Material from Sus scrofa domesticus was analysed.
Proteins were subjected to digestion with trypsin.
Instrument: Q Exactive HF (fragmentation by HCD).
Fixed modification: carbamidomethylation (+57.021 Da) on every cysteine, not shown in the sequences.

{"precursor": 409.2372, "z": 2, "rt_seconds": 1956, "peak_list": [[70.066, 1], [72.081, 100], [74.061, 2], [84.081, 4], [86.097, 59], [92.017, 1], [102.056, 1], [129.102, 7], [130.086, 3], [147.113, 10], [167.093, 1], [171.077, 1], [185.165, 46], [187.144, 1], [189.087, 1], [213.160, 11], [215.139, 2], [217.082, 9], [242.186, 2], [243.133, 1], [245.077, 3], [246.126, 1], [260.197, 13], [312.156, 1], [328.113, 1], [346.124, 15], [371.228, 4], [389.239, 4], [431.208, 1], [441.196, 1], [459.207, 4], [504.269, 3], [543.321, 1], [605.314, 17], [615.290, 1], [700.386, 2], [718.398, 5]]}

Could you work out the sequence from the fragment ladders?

Precursor m/z = 409.2372, charge = 2+, neutral mass = 816.460 Da.

Series: y; read from: C-terminus; start: water plus a proton (19.018):
y1 147.113: +128.095 = K
y2 260.197: +113.084 = L/I
y3 389.239: +129.042 = E
y4 504.269: +115.030 = D
y5 605.314: +101.045 = T
y6 718.398: +113.084 = L/I
Delta (MH+ - last y): 99.07 = V

It matches VLTDELK, which is 816.459 Da by calculation. These steps cannot tell L from I.

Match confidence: firm, 99%
Peak assignments: y1 147.113, y2 260.197, y3 389.239, y4 504.269, y5 605.314, y6 718.398, b2 213.160, y1-H2O 129.102, y1-NH3 130.086, y2-H2O 242.186, y3-H2O 371.228, y6-H2O 700.386, a2 185.165, internal-LT-CO 187.144, internal-TD-CO 189.087, internal-LT 215.139, internal-TD 217.082, internal-EL 243.133, internal-DE 245.077, internal-TDE-H2O 328.113, internal-TDE 346.124, internal-LTDE 459.207, imm. V 72.081, imm. T 74.061, imm. K-NH3 84.081, imm. L/I 86.097, imm. E 102.056